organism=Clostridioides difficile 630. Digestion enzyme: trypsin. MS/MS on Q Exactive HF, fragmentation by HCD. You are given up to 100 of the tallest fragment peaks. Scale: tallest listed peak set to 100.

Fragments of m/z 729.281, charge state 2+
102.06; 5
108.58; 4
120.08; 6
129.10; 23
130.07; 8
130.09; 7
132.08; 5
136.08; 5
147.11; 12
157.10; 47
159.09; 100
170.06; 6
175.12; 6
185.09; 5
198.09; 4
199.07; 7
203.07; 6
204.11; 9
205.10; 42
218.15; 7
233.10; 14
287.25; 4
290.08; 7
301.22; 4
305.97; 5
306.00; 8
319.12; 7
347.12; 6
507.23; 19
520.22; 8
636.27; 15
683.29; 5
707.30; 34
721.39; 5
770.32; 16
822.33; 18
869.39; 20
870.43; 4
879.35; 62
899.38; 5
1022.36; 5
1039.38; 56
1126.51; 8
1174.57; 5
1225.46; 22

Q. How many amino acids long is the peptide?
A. 12 residues.

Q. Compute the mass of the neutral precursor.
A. Take the m/z, subtract 1.00728, multiply what remains by 2, and you get 1456.547 Da.

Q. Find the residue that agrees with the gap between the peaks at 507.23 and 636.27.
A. A residue mass of 129.04, that of glutamate (E), matches the observed gap of 129.04.

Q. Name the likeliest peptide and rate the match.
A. TMWC(cam)GDAEC(cam)EAK
Conf.: 99%

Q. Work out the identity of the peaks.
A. immonium E (102.06); y1-H2O (129.10); y1-NH3 (130.09); y1 (147.11); immonium W (159.09); a2 (205.10); y2 (218.15); b2 (233.10); int. EC(cam) (290.08); y4 (507.23); y5 (636.27); y6 (707.30); y7 (822.33); y8 (879.35); y9-NH3 (1022.36); y9 (1039.38); y10 (1225.46)

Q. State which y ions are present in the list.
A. y1, y2, y4, y5, y6, y7, y8, y9 and y10.